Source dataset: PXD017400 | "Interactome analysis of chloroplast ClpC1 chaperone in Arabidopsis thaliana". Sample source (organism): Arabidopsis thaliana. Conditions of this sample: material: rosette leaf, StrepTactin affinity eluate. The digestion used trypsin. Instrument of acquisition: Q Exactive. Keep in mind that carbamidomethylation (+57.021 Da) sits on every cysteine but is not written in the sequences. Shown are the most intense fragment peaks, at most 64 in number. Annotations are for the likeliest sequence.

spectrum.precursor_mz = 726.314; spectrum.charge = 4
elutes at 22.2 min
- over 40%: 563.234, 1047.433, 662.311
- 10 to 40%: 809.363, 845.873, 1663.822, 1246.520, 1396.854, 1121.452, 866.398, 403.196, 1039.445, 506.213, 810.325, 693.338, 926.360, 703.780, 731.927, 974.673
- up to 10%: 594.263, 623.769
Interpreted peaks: 506.213 y4, 563.234 y5, 662.311 y6, 809.363 y7, 866.398 y8, 1246.520 y11, 623.769 y11(2+), 703.780 y12(2+), 845.873 y15(2+), 594.263 b5, 693.338 b6, 1047.433 b19(2+)
Assignment: FKGTCVSASNCANVCHNEGFVGGNCR (good)
Calculated mass: 2901.2163 Da
Matched intensity: 71%
Organism: Arabidopsis thaliana
Measured neutral mass: 2901.227 Da
Order not fixed by the main ion series: F1-C5, S7-C11, A12-V14, H16-E18, G23-R26